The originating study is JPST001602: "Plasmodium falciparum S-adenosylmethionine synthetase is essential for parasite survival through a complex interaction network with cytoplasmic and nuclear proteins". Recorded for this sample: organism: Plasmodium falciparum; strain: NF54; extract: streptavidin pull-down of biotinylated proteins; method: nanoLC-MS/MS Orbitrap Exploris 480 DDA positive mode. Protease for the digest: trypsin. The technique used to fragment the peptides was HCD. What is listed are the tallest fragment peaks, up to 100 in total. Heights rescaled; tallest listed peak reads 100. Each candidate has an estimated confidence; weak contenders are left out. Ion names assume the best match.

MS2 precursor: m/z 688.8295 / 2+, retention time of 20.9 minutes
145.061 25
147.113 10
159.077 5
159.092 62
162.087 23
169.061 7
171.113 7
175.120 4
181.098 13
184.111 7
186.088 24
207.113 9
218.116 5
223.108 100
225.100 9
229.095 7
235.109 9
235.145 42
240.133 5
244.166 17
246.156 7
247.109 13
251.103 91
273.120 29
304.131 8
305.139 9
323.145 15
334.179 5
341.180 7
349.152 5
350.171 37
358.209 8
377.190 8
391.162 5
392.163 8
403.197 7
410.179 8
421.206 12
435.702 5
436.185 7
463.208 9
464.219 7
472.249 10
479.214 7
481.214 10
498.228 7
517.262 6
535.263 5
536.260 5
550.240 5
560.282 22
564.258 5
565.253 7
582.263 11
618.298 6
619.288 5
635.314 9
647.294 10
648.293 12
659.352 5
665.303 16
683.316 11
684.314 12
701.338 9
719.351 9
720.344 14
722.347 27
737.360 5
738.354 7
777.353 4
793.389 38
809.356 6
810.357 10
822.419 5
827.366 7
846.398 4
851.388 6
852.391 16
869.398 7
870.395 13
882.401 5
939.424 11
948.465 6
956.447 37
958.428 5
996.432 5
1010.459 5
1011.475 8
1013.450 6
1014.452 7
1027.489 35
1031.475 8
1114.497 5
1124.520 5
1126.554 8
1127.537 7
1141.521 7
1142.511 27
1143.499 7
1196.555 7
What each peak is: y1 +K = 147.113; y2 +P = 244.166; y3 +N = 358.209; y4 +N = 472.249; y5 +Y = 635.314; y6 +S = 722.347; y7 +A = 793.389; y8 +Y = 956.447; y9 +A = 1027.489; y10 +V = 1126.554; b2 +SY = 251.103; b3 +V = 350.171; b4 +A = 421.206; y3-NH3 = 341.180; y8-NH3 = 939.424; y9-NH3 = 1010.459; b4-H2O = 403.197; a2 = 223.108; YVA internal = 334.179; ASYN internal = 436.185
Ranked matches: {"SYVAYASYNNPK": "99%"}
Mods: none; Molecular formula: C63H89N15O20; Theoretical neutral mass: 1375.6408 Da; Error: +2.6 ppm; Bonds covered: 10 of 11; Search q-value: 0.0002; Measured neutral mass: 1375.644 Da; Residues the ladder does not order: S1-Y2